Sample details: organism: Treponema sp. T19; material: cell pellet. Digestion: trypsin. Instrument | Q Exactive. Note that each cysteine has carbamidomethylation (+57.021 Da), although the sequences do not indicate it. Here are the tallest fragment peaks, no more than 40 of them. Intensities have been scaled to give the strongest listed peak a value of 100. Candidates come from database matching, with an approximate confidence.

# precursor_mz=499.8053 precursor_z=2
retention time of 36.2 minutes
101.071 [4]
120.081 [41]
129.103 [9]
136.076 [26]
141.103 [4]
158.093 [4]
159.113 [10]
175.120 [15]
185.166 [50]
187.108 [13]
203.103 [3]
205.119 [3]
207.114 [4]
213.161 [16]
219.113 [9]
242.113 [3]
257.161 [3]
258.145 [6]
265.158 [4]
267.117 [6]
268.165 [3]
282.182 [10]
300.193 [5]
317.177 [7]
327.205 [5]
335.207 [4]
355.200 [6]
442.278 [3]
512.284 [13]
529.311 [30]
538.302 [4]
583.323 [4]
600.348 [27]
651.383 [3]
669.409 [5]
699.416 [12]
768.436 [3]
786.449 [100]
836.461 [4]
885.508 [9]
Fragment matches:
175.120 y1 +R
529.311 y5
265.158 y5^2+
600.348 y6 +A
699.416 y7 +V
786.449 y8 +S
213.161 b2 +IV
300.193 b3 +S
158.093 y1-NH3
512.284 y5-NH3
583.323 y6-NH3
768.436 y8-H2O
282.182 b3-H2O
185.166 a2
159.113 int(VS-CO)
187.108 int(VS)
242.113 int(PSG)
258.145 int(SVA)
268.165 int(VAP)
355.200 int(SVAP)
Match: IVSVAPSGIR, 0.99
Modified residues: none | Molecular formula: C44H79N13O13 | Calculated monoisotopic mass: 997.5920 Da | Mass error: +4.0 ppm | Matched intensity: 68% | Backbone bonds with an ion: 5 of 9 | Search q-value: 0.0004 | Neutral mass: 997.596 Da | Order not shown by the fragments: I1-V2, P6-I9